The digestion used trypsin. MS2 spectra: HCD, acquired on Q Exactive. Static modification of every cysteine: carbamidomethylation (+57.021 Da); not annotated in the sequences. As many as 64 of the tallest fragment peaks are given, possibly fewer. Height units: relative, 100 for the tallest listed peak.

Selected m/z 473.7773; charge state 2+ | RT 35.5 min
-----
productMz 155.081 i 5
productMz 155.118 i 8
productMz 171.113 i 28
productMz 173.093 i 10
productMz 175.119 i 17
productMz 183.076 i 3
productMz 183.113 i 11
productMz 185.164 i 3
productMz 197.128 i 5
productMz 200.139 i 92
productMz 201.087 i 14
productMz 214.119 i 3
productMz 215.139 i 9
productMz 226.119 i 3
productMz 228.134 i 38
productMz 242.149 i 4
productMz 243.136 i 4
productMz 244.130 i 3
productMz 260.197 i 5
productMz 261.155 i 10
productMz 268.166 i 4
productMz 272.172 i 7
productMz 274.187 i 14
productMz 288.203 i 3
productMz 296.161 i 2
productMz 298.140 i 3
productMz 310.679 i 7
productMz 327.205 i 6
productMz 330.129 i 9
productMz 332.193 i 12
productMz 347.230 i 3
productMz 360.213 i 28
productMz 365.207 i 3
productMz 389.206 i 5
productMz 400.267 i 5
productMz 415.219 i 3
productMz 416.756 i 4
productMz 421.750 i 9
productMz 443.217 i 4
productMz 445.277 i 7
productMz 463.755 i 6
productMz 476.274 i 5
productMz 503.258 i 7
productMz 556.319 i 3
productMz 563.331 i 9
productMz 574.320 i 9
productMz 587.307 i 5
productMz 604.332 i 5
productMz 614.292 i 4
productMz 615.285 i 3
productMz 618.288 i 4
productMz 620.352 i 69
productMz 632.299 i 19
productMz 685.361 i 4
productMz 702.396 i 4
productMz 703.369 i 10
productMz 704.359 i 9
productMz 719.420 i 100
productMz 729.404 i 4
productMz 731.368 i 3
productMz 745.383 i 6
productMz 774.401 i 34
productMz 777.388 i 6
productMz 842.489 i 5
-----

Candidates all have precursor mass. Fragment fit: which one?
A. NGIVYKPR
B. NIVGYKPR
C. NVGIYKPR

B
Totals of matched b and y ions: 5 for A, 11 for B and 6 for C.

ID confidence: 0.99
Fragment matches: 175.119 is y1 +R | 272.172 is y2 +P | 400.267 is y3 +K | 563.331 is y4 +Y | 620.352 is y5 +G | 310.679 is y5^2 | 719.420 is y6 +V | 360.213 is y6^2 | 416.756 is y7^2 +I | 228.134 is b2 +NI | 327.205 is b3 +V | 702.396 is y6-NH3 | 200.139 is a2